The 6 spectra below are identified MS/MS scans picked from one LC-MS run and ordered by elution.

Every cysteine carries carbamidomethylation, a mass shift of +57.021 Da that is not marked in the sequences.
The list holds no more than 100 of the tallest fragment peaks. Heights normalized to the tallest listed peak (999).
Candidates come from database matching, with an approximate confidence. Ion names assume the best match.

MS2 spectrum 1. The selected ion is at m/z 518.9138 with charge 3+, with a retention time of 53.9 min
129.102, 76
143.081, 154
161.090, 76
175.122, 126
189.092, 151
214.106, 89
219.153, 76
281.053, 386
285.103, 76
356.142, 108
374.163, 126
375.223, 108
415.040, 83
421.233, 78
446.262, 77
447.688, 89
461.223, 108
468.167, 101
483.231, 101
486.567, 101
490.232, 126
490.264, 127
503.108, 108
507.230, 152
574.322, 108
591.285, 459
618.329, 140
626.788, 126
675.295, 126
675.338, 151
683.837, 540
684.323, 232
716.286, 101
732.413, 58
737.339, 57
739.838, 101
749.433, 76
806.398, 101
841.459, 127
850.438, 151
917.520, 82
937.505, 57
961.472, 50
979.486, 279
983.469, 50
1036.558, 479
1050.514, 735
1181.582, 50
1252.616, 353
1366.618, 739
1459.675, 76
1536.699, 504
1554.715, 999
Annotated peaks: 175.122 [y1], 490.264 [y4], 850.438 [y7], 979.486 [y8], 1050.514 [y9], 1181.582 [y10], 591.285 [y10²⁺], 1252.616 [y11], 1366.618 [y12], 683.837 [y12²⁺], 374.163 [b4], 961.472 [y8-H2O], 161.090 [a2], 1554.715 [p], 490.232 [internal-ETMK]
Best hit: STNAMAETMKDVTR
ID confidence: 99%
Molecular formula: C61H107N19O24S2; Theoretical neutral mass: 1553.7178 Da; Explained intensity: 50%; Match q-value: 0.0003; Observed mass: 1553.720 Da

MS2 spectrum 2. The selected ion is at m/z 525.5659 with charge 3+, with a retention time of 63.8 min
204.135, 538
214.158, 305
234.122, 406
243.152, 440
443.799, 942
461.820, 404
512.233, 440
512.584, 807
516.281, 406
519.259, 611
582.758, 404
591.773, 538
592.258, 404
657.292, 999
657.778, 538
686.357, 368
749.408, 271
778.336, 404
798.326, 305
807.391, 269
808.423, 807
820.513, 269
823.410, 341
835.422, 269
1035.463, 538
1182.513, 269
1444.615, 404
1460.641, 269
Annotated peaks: 204.135 [y2], 1182.513 [y10], 591.773 [y10²⁺], 657.292 [y11²⁺], 1460.641 [y12], 1035.463 [y9-H2O], 582.758 [y10-H2O²⁺], 234.122 [a2]
Best hit: NFMEQFDTDKDGK
ID confidence: 90%
Molecular formula: C67H99N17O25S; Theoretical neutral mass: 1573.6719 Da; Explained intensity: 31%; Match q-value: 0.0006; Observed mass: 1573.676 Da

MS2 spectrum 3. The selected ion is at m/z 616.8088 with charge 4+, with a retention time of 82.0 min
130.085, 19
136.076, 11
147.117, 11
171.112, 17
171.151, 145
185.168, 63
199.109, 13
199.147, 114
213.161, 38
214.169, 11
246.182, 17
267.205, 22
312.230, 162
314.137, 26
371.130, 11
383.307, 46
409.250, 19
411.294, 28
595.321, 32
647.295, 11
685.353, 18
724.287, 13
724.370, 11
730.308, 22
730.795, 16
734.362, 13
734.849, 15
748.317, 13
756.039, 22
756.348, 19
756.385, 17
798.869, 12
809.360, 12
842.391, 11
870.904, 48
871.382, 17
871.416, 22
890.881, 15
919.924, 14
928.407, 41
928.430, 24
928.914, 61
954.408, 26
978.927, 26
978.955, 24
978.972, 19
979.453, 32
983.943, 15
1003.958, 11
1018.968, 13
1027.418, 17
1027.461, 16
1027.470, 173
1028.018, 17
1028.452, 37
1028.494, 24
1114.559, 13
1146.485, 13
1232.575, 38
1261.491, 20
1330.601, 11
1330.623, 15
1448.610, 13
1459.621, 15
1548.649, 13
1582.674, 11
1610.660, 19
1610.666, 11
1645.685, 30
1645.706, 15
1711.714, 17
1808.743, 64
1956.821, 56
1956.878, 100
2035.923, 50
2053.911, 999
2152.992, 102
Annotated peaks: 246.182 [y2], 409.250 [y3], 595.321 [y4], 724.370 [y5], 1114.559 [y8], 1330.623 [y10], 734.362 [y11²⁺], 798.869 [y12²⁺], 842.391 [y13²⁺], 870.904 [y14²⁺], 928.407 [y15²⁺], 1956.878 [y16], 978.927 [y16²⁺], 2053.911 [y17], 1027.470 [y17²⁺], 2152.992 [y18], 756.039 [y19³⁺], 199.147 [b2], 312.230 [b3], 411.294 [b4], 1028.494 [b18²⁺], 130.085 [y1-NH3], 2035.923 [y17-H2O], 1018.968 [y17-NH3²⁺], 171.151 [a2], 171.112 [internal-PT-CO], 199.109 [internal-PT], 213.161 [internal-VL], 314.137 [internal-PTD], 136.076 [Imm-Y], 928.914 [y15²⁺ M+1]
Best hit: VVLVPTDGSEHSERAYEWYVK
ID confidence: 99%
Molecular formula: C112H166N28O35; Theoretical neutral mass: 2463.2070 Da; Explained intensity: 71%; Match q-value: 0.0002; Observed mass: 2463.206 Da

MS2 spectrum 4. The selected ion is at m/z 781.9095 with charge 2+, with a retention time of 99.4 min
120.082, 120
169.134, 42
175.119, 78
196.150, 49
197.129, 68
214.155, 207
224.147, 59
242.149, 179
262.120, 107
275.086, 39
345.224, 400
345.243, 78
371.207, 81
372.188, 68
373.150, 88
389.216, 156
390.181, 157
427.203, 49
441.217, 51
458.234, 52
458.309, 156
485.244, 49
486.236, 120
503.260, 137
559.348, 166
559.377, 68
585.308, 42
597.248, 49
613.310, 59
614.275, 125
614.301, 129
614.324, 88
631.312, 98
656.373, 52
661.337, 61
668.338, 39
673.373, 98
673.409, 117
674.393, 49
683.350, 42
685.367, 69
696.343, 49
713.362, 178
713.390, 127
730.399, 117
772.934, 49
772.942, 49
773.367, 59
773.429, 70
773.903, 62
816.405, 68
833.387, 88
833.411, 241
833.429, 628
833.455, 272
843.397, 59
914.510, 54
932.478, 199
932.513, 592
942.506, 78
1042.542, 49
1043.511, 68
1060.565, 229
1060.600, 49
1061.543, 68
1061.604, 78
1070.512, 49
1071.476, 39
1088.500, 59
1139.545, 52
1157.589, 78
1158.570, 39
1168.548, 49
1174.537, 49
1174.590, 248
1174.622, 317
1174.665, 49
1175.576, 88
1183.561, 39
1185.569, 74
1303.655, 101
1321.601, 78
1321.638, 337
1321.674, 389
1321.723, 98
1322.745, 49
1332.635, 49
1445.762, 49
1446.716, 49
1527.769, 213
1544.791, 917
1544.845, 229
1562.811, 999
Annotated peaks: 175.119 [y1], 345.224 [y3], 458.309 [y4], 559.348 [y5], 673.409 [y6], 833.429 [y7], 932.513 [y8], 1060.565 [y9], 1174.590 [y10], 1321.674 [y11], 661.337 [y11²⁺], 242.149 [b2], 389.216 [b3], 503.260 [b4], 631.312 [b5], 730.399 [b6], 656.373 [y6-NH3], 816.405 [y7-NH3], 458.234 [y8-NH3²⁺], 1042.542 [y9-H2O], 1043.511 [y9-NH3], 1157.589 [y10-NH3], 1303.655 [y11-H2O], 371.207 [b3-H2O], 372.188 [b3-NH3], 485.244 [b4-H2O], 486.236 [b4-NH3], 613.310 [b5-H2O], 614.301 [b5-NH3], 713.362 [b6-NH3], 1088.500 [b9-NH3], 214.155 [a2], 1562.811 [p], 262.120 [internal-FN], 120.082 [Imm-F]
Best hit: QLFNQVCNTIGLR
ID confidence: 99%
Molecular formula: C67H111N21O20S; Theoretical neutral mass: 1561.8035 Da; Explained intensity: 52%; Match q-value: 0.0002; Observed mass: 1561.804 Da

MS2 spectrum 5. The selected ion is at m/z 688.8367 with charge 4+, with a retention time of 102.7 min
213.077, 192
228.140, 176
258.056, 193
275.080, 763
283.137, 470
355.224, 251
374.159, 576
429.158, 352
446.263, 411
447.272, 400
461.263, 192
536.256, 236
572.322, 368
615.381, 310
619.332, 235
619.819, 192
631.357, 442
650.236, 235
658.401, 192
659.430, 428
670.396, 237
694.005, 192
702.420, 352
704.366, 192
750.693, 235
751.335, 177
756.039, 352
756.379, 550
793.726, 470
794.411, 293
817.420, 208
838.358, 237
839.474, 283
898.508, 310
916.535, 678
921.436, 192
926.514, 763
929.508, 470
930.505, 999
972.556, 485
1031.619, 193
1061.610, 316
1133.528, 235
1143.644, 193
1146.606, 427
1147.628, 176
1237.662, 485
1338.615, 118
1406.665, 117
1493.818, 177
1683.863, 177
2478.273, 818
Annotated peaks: 461.263 [y5], 702.420 [y8], 839.474 [y9], 926.514 [y10], 1237.662 [y13], 619.332 [y13²⁺], 694.005 [y21³⁺], 756.039 [y22³⁺], 793.726 [y23³⁺], 2478.273 [y24], 275.080 [b2], 258.056 [b2-NH3], 756.379 [y22³⁺ M+1]
Best hit: NCVIWGNHSATQFPDVSHAVASIGGK
ID confidence: 90%
Molecular formula: C120H182N36O37S; Theoretical neutral mass: 2751.3187 Da; Explained intensity: 32%; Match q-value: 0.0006; Observed mass: 2751.318 Da

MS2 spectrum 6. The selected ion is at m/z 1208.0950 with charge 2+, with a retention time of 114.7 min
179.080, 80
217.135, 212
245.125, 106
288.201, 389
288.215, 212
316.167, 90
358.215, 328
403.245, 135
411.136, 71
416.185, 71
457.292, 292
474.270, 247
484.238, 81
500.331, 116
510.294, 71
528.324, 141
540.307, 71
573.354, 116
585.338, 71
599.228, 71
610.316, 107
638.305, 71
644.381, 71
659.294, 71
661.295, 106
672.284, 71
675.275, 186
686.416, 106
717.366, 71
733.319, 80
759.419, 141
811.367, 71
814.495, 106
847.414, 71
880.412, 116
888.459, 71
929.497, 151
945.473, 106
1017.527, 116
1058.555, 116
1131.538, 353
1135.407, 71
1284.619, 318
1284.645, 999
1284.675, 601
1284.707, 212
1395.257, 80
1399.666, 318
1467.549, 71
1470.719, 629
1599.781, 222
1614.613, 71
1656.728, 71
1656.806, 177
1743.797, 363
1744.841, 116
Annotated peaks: 288.201 [y2], 474.270 [y4], 686.416 [y6], 929.497 [y8], 1058.555 [y9], 1284.645 [y11], 1399.666 [y12], 1470.719 [y13], 1599.781 [y14], 1743.797 [y16], 358.215 [b3], 457.292 [b4], 528.324 [b5], 585.338 [b6], 759.419 [b8], 945.473 [b10], 1131.538 [b12], 217.135 [a2], 500.331 [a5], 599.228 [internal-PEEDQ]
Best hit: MLLVAGSSGEADPEEDQLVADLR
ID confidence: 99%
Molecular formula: C101H167N27O39S; Theoretical neutral mass: 2414.1635 Da; Explained intensity: 56%; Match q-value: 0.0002; Observed mass: 2414.175 Da

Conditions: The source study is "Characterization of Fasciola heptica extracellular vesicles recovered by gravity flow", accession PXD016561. The sample was obtained from Fasciola hepatica. Extracellular vesicles from 5 h adult worm excretory-secretory culture, concentrated by gravity flow dialysis (1000 kDa) and 0.2 µm filtered; in-solution trypsin digestion, C18 stage tip, nanoLC-ESI-MS/MS on Orbitrap Fusion, Mascot/Scaffold search. Conditions of this sample: material: extracellular vesicles from excretory-secretory products; time: adult stage, 5 h culture; extract: gravity flow dialysis isolation. Cleavage enzyme: trypsin.